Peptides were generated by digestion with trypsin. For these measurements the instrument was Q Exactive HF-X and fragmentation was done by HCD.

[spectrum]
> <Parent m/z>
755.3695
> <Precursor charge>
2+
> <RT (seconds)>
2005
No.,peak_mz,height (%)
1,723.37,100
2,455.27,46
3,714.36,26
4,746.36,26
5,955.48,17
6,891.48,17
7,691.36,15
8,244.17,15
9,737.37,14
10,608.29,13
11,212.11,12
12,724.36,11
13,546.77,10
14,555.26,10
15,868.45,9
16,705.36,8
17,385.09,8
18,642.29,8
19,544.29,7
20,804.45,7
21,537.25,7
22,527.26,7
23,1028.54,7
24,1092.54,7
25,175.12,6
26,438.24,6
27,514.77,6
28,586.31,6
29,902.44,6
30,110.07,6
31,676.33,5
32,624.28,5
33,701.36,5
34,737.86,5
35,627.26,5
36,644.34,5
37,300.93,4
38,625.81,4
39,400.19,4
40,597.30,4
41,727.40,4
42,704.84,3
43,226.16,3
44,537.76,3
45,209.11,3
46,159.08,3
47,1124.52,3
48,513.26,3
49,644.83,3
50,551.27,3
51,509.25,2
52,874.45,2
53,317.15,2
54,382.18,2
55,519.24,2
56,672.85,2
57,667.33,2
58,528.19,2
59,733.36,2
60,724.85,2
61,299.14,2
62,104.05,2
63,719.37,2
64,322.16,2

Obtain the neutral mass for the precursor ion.
Take the m/z, subtract 1.00728, multiply what remains by 2, and you get 1508.724 Da.

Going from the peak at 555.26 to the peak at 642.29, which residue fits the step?
Gap of 87.03 observed, consistent with residue mass 87.03 for serine (S).

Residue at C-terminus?
Residue: arginine (R).

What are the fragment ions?
104.05 [imm(M)], 110.07 [imm(H)], 159.08 [b2], 175.12 [y1], 299.14 [b4-H2O], 317.15 [b4], 322.16 [y2], 400.19 [b5-H2O], 514.77 [y9-CH4SO++], 527.26 [a6], 537.25 [b6-H2O], 537.76 [y9-H2O++], 544.29 [y5-CH4SO], 546.77 [y9++], 551.27 [y4], 555.26 [b6], 597.30 [y10++], 608.29 [y5], 624.28 [b7-H2O], 625.81 [y11++], 642.29 [b7], 667.33 [y12-H2O++], 672.85 [y13-CH4SO++], 676.33 [y12++], 691.36 [y6-CH4SO], 704.84 [y13++], 723.37 [parent-CH4SO++], 737.37 [b8-H2O], 746.36 [parent-H2O++], 804.45 [y7-CH4SO], 868.45 [y7], 874.45 [a9], 891.48 [y8-CH4SO], 902.44 [b9], 955.48 [y8], 1028.54 [y9-CH4SO], 1092.54 [y9]

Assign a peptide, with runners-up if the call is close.
TGTGTHSLFGTQM[+15.9949]R
Certainty: firm

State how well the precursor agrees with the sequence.
The computed m/z is 755.3594; the error is therefore +13.4 ppm.

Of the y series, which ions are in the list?
y1, y2, y4, y5, y7, y8, y9, y10, y11, y12 and y13.